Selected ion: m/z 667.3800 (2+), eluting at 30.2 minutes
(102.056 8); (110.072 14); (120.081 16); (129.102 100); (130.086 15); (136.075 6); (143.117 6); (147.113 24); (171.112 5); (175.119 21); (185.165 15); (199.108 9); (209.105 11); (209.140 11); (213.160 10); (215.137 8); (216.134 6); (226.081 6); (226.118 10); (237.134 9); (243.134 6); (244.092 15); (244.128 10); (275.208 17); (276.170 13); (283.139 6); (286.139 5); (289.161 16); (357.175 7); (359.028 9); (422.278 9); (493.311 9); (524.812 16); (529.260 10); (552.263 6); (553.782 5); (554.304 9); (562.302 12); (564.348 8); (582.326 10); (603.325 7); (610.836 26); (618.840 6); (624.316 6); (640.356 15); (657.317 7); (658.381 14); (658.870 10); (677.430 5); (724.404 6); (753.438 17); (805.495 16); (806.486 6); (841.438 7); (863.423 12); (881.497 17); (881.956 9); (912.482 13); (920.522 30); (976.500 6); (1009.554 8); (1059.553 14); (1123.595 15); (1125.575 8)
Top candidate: IGDKDGALAAFKK
Match confidence: 99%
Elemental formula: C60H100N16O18 | Matched intensity: 53% | Backbone bonds with an ion: 11 of 12 | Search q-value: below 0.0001 | Residues whose order the peaks leave open: G6-A7
Labelled peaks: 120.081 -> imm. F | 129.102 -> y1-H2O | 130.086 -> y1-NH3 | 143.117 -> a2 | 147.113 -> y1 | 171.112 -> b2 | 244.092 -> internal-DGA | 275.208 -> y2 | 286.139 -> b3 | 357.175 -> internal-DGAL | 422.278 -> y3 | 493.311 -> y4 | 524.812 -> y10²⁺ | 529.260 -> b5 | 564.348 -> y5 | 582.326 -> y11²⁺ | 610.836 -> y12²⁺ | 657.317 -> b7 | 658.381 -> precursor-H2O²⁺ | 658.870 -> precursor-NH3²⁺ | 677.430 -> y6 | 805.495 -> y8 | 841.438 -> b9 | 912.482 -> b10 | 920.522 -> y9 | 1059.553 -> b11
Apparently also in the isolation window: VLNQQLTNHIR, 2+, precursor 668.38. Ions: 175.119 -> y1 | 213.160 -> b2 | 640.356 -> y5 | 753.438 -> y6 | 881.497 -> y7 | 1009.554 -> y8 | 1123.595 -> y9

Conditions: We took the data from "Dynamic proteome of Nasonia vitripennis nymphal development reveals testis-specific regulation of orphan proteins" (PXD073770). The sample was prepared from Nasonia vitripennis. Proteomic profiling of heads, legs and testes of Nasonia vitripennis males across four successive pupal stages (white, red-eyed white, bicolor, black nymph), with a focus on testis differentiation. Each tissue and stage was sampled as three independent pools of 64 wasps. Protein digestion was performed with trypsin. The spectra were recorded on Q Exactive HF.